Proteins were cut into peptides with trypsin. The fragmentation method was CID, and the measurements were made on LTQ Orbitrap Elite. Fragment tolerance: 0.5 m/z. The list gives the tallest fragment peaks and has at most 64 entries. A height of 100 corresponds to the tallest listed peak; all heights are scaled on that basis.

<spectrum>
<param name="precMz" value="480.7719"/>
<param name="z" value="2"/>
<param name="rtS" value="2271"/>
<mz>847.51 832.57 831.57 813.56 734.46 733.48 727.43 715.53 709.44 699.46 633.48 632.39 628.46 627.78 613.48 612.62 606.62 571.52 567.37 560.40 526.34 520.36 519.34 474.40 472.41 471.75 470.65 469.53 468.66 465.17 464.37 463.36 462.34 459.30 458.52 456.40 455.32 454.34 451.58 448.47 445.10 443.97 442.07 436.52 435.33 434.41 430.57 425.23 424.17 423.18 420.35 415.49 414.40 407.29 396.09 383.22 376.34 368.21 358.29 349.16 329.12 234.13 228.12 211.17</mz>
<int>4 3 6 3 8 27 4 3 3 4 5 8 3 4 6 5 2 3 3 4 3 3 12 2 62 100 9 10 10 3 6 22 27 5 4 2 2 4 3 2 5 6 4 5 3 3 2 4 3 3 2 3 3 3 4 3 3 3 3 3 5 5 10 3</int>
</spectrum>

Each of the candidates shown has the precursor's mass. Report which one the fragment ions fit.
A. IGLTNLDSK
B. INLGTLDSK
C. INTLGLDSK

Answer C: INTLGLDSK.

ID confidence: high
Ion assignments:
211.17,b2-17
228.12,b2
234.13,y2
329.12,b3
349.16,y3
425.23,b4-17
462.34,y4
471.75,parent-18^2
519.34,y5
520.36,y5 isotope
632.39,y6
709.44,b7-18
715.53,y7-18
727.43,b7
733.48,y7
734.46,y7 isotope
847.51,y8